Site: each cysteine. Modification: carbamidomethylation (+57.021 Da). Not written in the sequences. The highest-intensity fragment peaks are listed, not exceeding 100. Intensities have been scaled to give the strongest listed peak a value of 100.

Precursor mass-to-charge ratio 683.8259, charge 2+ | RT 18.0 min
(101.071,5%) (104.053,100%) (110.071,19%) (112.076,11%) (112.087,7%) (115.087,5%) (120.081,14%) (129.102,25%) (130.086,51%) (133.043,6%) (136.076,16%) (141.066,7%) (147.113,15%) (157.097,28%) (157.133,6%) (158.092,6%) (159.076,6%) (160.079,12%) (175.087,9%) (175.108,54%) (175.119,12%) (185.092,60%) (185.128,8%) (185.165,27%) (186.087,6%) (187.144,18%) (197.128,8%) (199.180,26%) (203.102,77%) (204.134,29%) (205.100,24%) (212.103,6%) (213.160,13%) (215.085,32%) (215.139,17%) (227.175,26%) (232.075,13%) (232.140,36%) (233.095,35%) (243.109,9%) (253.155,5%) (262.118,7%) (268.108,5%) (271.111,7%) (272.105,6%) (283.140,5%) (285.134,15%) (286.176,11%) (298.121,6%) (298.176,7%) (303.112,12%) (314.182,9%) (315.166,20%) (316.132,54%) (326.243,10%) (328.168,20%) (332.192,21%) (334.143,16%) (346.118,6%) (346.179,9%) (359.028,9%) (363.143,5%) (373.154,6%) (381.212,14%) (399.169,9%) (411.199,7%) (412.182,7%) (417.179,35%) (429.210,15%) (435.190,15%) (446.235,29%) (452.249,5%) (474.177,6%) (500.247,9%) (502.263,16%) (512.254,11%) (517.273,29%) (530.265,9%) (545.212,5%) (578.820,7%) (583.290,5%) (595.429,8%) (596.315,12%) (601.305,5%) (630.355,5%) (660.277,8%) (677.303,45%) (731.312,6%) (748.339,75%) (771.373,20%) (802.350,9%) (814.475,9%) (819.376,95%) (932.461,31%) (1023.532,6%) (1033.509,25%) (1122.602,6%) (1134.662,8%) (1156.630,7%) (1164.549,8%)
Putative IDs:
- TTMTLAACANQGK (confidence 99%)
Formula: C54H95N17O20S2
Precursor error: -0.6 ppm
Bond coverage: 11 of 12
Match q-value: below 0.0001
Protein match: Exported protein (VSAL_II0821, B6ES89)
Residues: 202-214
Ions assigned:
| m/z | ion |
|---|---|
| 101.071 | imm(Q) |
| 104.053 | imm(M) |
| 129.102 | y1-H2O |
| 130.086 | y1-NH3 |
| 133.043 | imm(C(cam)) |
| 147.113 | y1 |
| 157.133 | internal-LA-CO |
| 158.092 | internal-AN-CO |
| 175.108 | a2 |
| 185.092 | b2-H2O |
| 185.128 | internal-LA |
| 186.087 | internal-AN |
| 187.144 | internal-TL-CO |
| 197.128 | internal-TL-H2O |
| 203.102 | b2 |
| 204.134 | y2 |
| 205.100 | internal-TM-CO |
| 215.085 | internal-TM-H2O |
| 215.139 | internal-TL |
| 232.075 | internal-AC |
| 233.095 | internal-TM |
| 243.109 | internal-NQ |
| 286.176 | internal-TLA |
| 303.112 | internal-AAC |
| 314.182 | y3-H2O |
| 315.166 | y3-NH3 |
| 316.132 | b3-H2O |
| 328.168 | internal-MTL-H2O |
| 332.192 | y3 |
| 334.143 | b3 |
| 346.118 | internal-CAN |
| 346.179 | internal-MTL |
| 417.179 | b4-H2O |
| 429.210 | y4-NH3 |
| 435.190 | b4 |
| 446.235 | y4 |
| 474.177 | internal-CANQ |
| 500.247 | y5-NH3 |
| 517.273 | y5 |
| 530.265 | b5-H2O |
| 601.305 | b6-H2O |
| 660.277 | y6-NH3 |
| 677.303 | y6 |
| 731.312 | y7-NH3 |
| 748.339 | y7 |
| 802.350 | y8-NH3 |
| 819.376 | y8 |
| 932.461 | y9 |
| 1033.509 | y10 |
| 1164.549 | y11 |

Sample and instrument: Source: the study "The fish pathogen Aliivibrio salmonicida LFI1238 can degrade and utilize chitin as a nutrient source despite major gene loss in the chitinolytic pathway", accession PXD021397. Species of origin: Aliivibrio salmonicida LFI1238. The study tests whether the fish pathogen Aliivibrio salmonicida LFI1238 can degrade and use chitin despite gene decay in its chitinolytic pathway. Proteomics was done on cultures grown on beta-chitin as the sole carbon source, split into supernatant, cell pellet and substrate-bound fractions, to detect the chitinase and lytic polysaccharide monooxygenases. Sample conditions: strain: LFI1238; medium: minimal medium with 1% beta-chitin as sole carbon source; time: mid-exponential phase. For digestion, trypsin was used. The mass spectrometer used was Q Exactive, with HCD as the fragmentation method.